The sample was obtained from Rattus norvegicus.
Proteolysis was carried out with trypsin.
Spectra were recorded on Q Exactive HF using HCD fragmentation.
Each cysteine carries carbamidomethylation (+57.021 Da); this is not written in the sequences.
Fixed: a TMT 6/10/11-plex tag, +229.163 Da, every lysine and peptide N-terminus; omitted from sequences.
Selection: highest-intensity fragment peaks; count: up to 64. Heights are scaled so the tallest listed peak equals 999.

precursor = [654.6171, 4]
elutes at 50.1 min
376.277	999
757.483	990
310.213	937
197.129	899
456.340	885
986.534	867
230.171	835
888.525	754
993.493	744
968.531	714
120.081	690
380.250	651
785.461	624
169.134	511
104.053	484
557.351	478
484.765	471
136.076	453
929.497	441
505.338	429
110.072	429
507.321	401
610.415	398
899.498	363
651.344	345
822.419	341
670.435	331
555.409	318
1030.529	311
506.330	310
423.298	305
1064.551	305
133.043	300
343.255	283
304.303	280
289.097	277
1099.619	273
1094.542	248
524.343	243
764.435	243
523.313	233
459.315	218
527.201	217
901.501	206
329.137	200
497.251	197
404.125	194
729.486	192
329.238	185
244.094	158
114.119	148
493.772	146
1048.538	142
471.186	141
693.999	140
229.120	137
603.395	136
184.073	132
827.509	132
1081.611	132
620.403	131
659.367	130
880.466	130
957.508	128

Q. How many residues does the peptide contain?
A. Peptide length = 20 residues.

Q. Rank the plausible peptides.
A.
1. VVELDNSIPVLLTPSGNDM[+15.9949]K [99%]

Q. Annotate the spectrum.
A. 104.053 immonium M; 230.171 cleaved tag; 310.213 int(IPV); 329.238 b1; 376.277 y1; 423.298 int(IPVL); 459.315 y2-CH4SO; 471.186 int(PSGND); 497.251 y7^2; 523.313 y2; 524.343 int(PVLLT); 557.351 b3; 670.435 b4; 785.461 b5; 899.498 b6; 929.497 y7-CH4SO; 968.531 b7-H2O; 986.534 b7; 993.493 y7; 1081.611 b8-H2O; 1094.542 y8; 1099.619 b8